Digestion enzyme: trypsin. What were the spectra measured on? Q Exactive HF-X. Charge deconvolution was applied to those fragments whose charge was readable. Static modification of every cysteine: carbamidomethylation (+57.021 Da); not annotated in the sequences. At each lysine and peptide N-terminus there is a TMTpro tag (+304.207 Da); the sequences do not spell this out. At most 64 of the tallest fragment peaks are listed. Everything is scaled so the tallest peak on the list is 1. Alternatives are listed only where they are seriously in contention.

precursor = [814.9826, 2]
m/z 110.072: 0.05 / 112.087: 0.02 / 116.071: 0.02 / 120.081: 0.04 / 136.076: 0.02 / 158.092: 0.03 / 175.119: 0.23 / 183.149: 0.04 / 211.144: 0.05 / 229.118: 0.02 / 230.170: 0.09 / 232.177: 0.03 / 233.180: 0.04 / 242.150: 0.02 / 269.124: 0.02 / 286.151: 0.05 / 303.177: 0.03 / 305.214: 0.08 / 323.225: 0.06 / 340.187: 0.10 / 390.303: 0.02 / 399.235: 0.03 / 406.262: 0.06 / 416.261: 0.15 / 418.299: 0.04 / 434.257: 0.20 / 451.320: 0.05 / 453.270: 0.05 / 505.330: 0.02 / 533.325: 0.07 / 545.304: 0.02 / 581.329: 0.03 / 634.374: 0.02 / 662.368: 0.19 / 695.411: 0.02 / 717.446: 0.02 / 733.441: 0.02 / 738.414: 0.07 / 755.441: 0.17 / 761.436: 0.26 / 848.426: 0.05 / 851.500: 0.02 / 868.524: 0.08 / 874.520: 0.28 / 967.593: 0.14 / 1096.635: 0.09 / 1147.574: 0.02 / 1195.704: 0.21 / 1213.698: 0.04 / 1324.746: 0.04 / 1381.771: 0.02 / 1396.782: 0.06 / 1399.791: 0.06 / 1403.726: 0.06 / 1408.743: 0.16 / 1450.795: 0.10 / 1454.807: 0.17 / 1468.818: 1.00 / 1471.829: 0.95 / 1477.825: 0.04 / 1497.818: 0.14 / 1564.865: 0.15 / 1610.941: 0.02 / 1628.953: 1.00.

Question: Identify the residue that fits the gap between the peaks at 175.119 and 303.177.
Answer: That is a gap of 128.058, so it matches glutamine (Q) (residue mass 128.059).

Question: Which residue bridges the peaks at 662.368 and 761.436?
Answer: Between the peaks lies a gap of 99.068, matching valine (V), for which the residue mass is 99.068.

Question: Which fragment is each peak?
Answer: 175.119 -> y1, 303.177 -> y2, 416.261 -> y3, 545.304 -> y4, 755.441 -> y6, 868.524 -> y7, 967.593 -> y8, 1096.635 -> y9, 1195.704 -> y10, 434.257 -> b1, 533.325 -> b2, 662.368 -> b3, 761.436 -> b4, 874.520 -> b5, 1213.698 -> b8, 158.092 -> y1-17, 286.151 -> y2-17, 399.235 -> y3-17, 738.414 -> y6-17, 851.500 -> y7-17, 406.262 -> a1, 505.330 -> a2, 634.374 -> a3, 733.441 -> a4, 1628.953 -> parent, 340.187 -> PLE internal, 453.270 -> LPLE internal, 581.329 -> PLELQ internal, 112.087 -> imm. R-17, 305.214 -> intact tag

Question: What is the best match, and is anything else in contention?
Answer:
  EVEVLPLELQR | 99%

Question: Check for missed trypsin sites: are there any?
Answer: Zero.